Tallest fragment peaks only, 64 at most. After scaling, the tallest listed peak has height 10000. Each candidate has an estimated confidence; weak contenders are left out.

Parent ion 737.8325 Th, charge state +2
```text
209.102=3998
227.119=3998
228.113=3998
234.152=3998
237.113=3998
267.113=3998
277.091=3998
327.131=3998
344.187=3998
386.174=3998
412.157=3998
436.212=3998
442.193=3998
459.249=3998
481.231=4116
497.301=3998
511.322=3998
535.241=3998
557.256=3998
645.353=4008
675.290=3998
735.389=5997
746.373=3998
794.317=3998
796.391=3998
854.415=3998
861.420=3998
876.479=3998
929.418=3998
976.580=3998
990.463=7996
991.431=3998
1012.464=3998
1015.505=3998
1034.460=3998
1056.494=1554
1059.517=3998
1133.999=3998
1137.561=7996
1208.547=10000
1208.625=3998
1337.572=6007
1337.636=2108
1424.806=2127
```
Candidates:
  HEAFETDFSVHR, 90%
Monoisotopic mass: 1473.6637 Da; Precursor mass error: -9.0 ppm; Explained intensity: 17%; Neutral mass: 1473.650 Da
Assigned peaks: 1208.547: y10+; 990.463: y8+; 645.353: y5+; 267.113: b2+; 861.420: y7+; 1337.636: y11+

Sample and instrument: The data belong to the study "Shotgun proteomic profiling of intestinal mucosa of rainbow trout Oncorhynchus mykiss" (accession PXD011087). Species of origin: Oncorhynchus mykiss. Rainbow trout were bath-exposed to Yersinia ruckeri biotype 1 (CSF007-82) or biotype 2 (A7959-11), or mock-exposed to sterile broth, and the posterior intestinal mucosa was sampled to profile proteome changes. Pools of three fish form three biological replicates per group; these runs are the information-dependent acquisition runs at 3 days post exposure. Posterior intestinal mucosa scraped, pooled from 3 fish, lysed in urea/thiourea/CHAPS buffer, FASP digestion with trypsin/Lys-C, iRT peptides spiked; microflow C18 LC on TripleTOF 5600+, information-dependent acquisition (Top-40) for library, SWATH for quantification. Experimental condition: material: posterior intestinal mucosa; treatment: Yersinia ruckeri biotype 2 (A7959-11) bath exposure; time: 3 days post exposure; extract: FASP tryptic digest. Protein cleavage by trypsin. The mass spectrometer was TripleTOF 5600.